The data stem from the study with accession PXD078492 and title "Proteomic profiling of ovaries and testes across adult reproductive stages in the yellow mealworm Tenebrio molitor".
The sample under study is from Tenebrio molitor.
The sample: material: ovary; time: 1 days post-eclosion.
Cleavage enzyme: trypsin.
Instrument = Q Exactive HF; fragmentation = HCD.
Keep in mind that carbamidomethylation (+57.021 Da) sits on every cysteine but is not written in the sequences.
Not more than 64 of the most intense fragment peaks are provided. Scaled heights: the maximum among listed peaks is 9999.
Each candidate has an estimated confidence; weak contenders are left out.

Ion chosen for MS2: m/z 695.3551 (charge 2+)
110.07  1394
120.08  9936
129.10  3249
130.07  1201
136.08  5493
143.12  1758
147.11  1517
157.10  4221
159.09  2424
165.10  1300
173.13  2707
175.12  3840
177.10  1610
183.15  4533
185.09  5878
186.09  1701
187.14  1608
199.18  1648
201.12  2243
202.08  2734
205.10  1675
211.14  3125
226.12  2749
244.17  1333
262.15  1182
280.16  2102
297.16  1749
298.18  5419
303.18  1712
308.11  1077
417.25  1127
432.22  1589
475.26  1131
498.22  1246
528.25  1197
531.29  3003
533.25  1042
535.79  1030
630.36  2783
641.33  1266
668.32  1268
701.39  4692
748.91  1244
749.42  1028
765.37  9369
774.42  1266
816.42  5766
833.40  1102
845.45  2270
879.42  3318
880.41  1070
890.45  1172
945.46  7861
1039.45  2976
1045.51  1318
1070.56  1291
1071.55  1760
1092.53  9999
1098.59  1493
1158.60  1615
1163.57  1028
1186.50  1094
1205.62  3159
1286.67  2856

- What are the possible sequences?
  SPLFEDAVVEAGR
Est. probability: 99%
Could also be: none in contention

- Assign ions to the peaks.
  175.12 y1
303.18 y3
432.22 y4
531.29 y5
630.36 y6
701.39 y7
816.42 y8
945.46 y9
1092.53 y10
1205.62 y11
185.09 b2
298.18 b3
280.16 b3-H2O
157.10 a2
183.15 internal PL-CO
211.14 internal PL
120.08 imm(F)
Looks chimeric with: SNANSLPISTGSSLILHESR, charge 3, m/z 695.03; its peaks: b2 202.08, y2 262.15, y4 528.25, y5 641.33, y10 1098.59, y12 1286.67